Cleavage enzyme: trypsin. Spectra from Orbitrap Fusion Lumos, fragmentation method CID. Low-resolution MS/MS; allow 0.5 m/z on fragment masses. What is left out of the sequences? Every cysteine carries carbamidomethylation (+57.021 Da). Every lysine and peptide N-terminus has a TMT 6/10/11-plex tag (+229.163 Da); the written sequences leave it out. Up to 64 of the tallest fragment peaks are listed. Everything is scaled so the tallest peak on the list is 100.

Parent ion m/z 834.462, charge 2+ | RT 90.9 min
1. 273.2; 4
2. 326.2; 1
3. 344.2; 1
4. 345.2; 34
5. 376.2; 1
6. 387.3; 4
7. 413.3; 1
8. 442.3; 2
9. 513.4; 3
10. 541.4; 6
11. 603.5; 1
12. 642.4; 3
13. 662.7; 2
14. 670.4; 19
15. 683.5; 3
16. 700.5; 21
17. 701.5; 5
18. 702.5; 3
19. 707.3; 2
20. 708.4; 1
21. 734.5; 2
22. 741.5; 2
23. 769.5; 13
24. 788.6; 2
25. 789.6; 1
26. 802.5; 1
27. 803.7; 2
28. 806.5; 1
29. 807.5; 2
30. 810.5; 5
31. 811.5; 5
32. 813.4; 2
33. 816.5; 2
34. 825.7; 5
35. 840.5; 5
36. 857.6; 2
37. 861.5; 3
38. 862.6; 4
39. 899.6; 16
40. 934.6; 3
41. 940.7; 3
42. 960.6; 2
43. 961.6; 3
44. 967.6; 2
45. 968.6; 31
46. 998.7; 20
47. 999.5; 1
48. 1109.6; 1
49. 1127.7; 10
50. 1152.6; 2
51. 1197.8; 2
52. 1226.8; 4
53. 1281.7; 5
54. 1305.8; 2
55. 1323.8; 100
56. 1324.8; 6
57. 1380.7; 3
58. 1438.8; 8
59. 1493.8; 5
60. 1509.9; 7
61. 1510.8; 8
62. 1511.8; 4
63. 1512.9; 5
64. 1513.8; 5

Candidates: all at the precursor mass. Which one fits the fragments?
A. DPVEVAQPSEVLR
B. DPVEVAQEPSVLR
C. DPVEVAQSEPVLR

A, DPVEVAQPSEVLR.

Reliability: near certain, 99%
What each peak is:
ion	m/z
b1	345.2
y3	387.3
b2	442.3
a3	513.4
b3	541.4
a4	642.4
b4	670.4
y6-NH3	683.5
y6	700.5
y6 isotope	701.5
b5	769.5
y7-H2O	810.5
y7-NH3	811.5
p-H2O 2+	825.7
b6	840.5
y8	899.6
a7	940.7
b7	968.6
y9	998.7
y9 isotope	999.5
y10-H2O	1109.6
y10	1127.7
y11	1226.8
b10	1281.7
y12-H2O	1305.8
y12	1323.8
y12 isotope	1324.8
b11	1380.7
b12	1493.8